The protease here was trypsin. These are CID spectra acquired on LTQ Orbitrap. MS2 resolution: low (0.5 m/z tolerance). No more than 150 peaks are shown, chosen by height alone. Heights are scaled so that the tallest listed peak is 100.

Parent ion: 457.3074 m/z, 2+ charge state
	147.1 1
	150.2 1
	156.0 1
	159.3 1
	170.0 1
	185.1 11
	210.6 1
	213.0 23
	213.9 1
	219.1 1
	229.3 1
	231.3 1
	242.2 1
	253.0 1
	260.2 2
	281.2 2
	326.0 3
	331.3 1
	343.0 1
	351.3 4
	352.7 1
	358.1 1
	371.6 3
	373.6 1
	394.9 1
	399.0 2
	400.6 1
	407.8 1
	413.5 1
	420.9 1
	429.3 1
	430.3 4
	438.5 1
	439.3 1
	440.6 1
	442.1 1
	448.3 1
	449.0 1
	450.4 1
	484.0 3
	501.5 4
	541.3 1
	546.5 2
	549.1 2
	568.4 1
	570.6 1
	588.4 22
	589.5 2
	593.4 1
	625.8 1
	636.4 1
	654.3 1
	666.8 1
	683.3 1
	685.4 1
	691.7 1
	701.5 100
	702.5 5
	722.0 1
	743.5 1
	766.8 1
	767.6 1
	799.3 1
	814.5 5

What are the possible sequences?
1. VLISAGILK | near certain

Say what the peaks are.
430.3 [y4], 501.5 [y5], 588.4 [y6], 701.5 [y7], 351.3 [y7^2+], 814.5 [y8], 213.0 [b2], 326.0 [b3], 185.1 [a2], 589.5 [y6 isotope], 702.5 [y7 isotope]

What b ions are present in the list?
b2 and b3.

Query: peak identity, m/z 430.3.
Identity of m/z 430.3: y4 - the last 4 residues (GILK), charge 1+.

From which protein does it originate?
Putative cysteine protease YraA (yraA, A0A1F2PE70, Acetobacterium wieringae), residues 109 to 117.

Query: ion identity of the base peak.
m/z 701.5 is labelled y7, which refers to the last 7 residues (ISAGILK), charge 1+.